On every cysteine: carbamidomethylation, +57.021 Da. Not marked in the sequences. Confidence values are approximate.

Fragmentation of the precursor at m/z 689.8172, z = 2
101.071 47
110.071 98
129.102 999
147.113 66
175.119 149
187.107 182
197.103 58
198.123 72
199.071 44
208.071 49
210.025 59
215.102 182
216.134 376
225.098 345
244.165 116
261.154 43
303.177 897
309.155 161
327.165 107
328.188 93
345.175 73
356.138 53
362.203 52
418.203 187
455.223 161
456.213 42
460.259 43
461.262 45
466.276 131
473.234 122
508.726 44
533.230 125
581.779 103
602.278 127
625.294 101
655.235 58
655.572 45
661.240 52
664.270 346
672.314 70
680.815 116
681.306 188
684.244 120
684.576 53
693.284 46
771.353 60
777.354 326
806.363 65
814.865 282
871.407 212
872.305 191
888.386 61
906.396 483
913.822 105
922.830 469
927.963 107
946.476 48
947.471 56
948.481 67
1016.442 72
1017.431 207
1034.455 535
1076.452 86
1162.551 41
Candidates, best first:
- [+42.0106]-SSKQEIMDDQR (99%)
PTMs: acetylation on the N-terminus
Formula: C54H91N17O23S
Bonds covered: 10 of 10
Organism: Mus musculus
Peak assignments: 175.119 y1+ | 303.177 y2+ | 418.203 y3+ | 533.230 y4+ | 664.270 y5+ | 777.354 y6+ | 906.396 y7+ | 1034.455 y8+ | 1162.551 y9+ | 581.779 y9++ | 625.294 y10++ | 345.175 b3+ | 473.234 b4+ | 602.278 b5+ | 1076.452 b9+ | 888.386 y7-H2O+ | 1016.442 y8-H2O+ | 1017.431 y8-NH3+ | 508.726 y8-H2O++ | 199.071 b2-H2O+ | 327.165 b3-H2O+ | 455.223 b4-H2O+ | 680.815 precursor-H2O++ | 681.306 precursor-NH3++ | 198.123 int SK-H2O | 216.134 int SK | 101.071 immonium Q

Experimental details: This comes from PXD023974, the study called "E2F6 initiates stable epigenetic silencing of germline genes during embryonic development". The sample derives from Mus musculus. Recorded for this sample: strain: E14TG2a embryonic stem cells; material: nuclear extract; genotype: 3xHA-E2F6 expressing; treatment: anti-HA immunoprecipitation. Run on Q Exactive Plus.